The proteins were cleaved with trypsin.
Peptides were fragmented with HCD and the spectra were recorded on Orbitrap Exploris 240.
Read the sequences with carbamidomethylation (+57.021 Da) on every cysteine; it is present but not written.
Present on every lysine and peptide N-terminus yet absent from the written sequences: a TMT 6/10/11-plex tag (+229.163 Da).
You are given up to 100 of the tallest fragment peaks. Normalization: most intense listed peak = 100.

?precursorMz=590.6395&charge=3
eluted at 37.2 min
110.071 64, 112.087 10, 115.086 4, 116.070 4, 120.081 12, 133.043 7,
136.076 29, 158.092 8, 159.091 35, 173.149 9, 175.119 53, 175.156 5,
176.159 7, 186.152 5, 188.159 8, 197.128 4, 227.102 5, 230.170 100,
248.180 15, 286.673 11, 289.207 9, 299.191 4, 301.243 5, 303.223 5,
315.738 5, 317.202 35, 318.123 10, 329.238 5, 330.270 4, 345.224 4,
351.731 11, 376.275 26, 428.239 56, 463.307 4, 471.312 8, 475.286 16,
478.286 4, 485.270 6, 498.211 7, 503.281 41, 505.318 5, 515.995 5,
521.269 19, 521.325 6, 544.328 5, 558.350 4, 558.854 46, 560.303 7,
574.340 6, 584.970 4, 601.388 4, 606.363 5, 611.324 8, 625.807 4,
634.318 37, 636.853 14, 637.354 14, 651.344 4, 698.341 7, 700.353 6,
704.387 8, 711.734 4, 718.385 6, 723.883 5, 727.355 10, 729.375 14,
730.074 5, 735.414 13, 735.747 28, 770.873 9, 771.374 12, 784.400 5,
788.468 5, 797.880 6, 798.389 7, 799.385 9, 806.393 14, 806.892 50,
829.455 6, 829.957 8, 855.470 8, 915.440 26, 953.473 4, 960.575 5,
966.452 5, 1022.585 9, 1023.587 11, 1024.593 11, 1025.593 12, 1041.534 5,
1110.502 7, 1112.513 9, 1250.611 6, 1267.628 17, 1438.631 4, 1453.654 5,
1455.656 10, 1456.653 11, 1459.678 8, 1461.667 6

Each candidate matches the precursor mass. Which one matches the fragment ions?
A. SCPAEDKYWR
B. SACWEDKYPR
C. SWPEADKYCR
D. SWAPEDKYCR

Which one? C, SWPEADKYCR. The counts of b and y ions that match are 4 for A, 4 for B, 15 for C and 13 for D.

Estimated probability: 99%
Ion assignments:
mz,ion
175.119,y1
498.211,y3
855.470,y4
428.239,y4(2+)
1041.534,y6
521.269,y6(2+)
1267.628,y8
634.318,y8(2+)
727.355,y9(2+)
317.202,b1
503.281,b2
729.375,b4
915.440,b6
636.853,b7(2+)
718.385,b8(2+)
158.092,y1-NH3
318.123,y2-NH3
953.473,y5-NH3
1250.611,y8-NH3
625.807,y8-NH3(2+)
485.270,b2-H2O
289.207,a1
475.286,a2
544.328,int(ADK)
112.087,R-NH3 immonium
133.043,C(cam) immonium
136.076,Y immonium
159.091,W immonium
230.170,tag ion
637.354,b7(2+) 13C